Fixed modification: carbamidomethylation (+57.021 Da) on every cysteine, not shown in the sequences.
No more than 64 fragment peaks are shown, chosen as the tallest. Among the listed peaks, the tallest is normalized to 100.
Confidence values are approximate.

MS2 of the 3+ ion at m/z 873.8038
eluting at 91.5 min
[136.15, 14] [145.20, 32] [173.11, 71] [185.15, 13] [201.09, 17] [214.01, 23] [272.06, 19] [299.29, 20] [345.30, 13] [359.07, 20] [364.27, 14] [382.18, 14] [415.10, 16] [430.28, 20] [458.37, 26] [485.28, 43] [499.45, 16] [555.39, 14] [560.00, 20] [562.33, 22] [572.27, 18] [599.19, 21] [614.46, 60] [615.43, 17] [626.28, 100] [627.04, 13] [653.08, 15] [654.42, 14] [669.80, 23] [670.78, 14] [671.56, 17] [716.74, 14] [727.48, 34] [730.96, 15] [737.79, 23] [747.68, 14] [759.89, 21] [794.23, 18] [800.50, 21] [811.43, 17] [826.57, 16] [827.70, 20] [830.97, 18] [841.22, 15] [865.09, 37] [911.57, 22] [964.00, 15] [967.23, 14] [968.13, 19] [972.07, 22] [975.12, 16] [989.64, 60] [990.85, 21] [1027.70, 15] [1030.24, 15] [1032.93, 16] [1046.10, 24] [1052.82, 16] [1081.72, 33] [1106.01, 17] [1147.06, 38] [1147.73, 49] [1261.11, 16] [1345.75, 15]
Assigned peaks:
272.06,y(2)
485.28,y(4)
614.46,y(5)
727.48,y(6)
364.27,y(6)²⁺
826.57,y(7)
989.64,y(8)
1345.75,y(12)
737.79,y(13)²⁺
794.23,y(14)²⁺
975.12,y(17)²⁺
1081.72,y(19)²⁺
1147.06,y(20)²⁺
1261.11,y(23)²⁺
214.01,b(3)
458.37,b(5)
572.27,b(6)
671.56,b(7)
555.39,b(6)-NH3
654.42,b(7)-NH3
136.15,immonium Y
615.43,y(5) 13C
Likeliest peptide: VGGLMNVQYAIKDGAIYVLEVNPR (prob. 99%)
Modified residues: none
Elemental formula: C118H191N31O34S
Theoretical neutral mass: 2618.3890 Da
Intensity explained: 37%
Cleavages seen: 15 of 23
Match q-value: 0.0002

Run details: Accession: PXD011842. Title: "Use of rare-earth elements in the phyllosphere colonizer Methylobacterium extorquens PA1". The sample is from Methylorubrum extorquens PA1. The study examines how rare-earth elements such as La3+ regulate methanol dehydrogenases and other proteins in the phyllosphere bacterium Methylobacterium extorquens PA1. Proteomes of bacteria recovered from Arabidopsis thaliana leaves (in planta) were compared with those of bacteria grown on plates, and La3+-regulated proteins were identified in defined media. Sample details: strain: PA1; material: bacterial cells. Enzyme: trypsin. Which instrument and fragmentation? Orbitrap Fusion and HCD. Expect fragment mass errors of up to 0.5 m/z.